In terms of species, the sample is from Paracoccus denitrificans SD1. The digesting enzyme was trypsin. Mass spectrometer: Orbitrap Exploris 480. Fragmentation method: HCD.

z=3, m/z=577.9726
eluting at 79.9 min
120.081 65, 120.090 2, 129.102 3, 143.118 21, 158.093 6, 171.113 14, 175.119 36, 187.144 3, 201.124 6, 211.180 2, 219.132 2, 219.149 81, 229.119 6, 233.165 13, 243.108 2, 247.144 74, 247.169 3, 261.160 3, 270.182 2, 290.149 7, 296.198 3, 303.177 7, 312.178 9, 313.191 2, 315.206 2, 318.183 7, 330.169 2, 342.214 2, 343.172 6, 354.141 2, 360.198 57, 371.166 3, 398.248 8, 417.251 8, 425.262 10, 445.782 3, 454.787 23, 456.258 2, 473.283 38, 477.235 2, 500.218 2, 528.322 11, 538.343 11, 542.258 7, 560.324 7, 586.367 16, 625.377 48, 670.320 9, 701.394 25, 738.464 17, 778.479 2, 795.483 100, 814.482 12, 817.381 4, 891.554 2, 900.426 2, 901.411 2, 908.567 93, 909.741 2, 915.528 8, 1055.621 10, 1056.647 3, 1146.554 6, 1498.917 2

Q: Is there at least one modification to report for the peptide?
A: No reportable modification.

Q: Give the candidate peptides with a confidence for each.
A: {"AVENQQFTLDLLGGAR": 0.99}

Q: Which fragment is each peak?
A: imm(F) (120.08), a(2) (143.12), y(1)-NH3 (158.09), b(2) (171.11), y(1) (175.12), y(3) (303.18), y(4)-NH3 (343.17), y(4) (360.20), int. NQQ (371.17), y(5)-NH3 (456.26), y(5) (473.28), int. FTLD (477.24), b(5) (542.26), y(6) (586.37), b(6) (670.32), y(7) (701.39), y(8) (814.48), b(7) (817.38), b(8)-H2O (900.43), b(8)-NH3 (901.41), y(9) (915.53), b(10) (1146.55)
Likely interfering peptide: VFLGLSLLHR, charge 2, m/z 577.86; its peaks: b(2) (247.14), y(2) (312.18), b(4) (417.25), y(3) (425.26), y(4) (538.34), y(5) (625.38), y(6) (738.46), y(7) (795.48), y(8) (908.57)